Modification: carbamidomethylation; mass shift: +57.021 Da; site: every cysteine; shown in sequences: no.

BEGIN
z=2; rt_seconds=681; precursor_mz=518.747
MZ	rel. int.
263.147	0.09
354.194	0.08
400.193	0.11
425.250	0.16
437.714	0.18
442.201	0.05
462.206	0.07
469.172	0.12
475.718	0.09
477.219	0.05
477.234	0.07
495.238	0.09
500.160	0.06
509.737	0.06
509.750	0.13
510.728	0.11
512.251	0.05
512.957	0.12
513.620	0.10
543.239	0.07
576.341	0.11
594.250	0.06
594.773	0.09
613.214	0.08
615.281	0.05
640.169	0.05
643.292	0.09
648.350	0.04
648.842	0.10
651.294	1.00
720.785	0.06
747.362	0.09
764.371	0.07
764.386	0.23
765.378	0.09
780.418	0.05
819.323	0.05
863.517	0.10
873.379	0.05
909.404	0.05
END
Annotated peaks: 477.234 y4, 651.294 y6 +SS, 764.371 y7 +I, 747.362 y7-NH3, 437.714 y8-H2O^2, 543.239 b6-NH3, 509.750 prec-H2O^2
Candidate sequences: {"GSQISSNTDK": "90%"}
Matched intensity: 37%
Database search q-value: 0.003
Source protein: Tetratricopeptide repeat protein (NEF87_003838, A0ABY6HW32)
Measured neutral mass: 1035.479 Da

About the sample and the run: The material is from Candidatus Lokiarchaeum ossiferum. Sample conditions: material: formaldehyde-crosslinked cell lysate; treatment: anti-Lokiactin antibody pull-down; extract: immunoprecipitation, on-bead digest. Protease used: trypsin. Instrument for these spectra: timsTOF HT.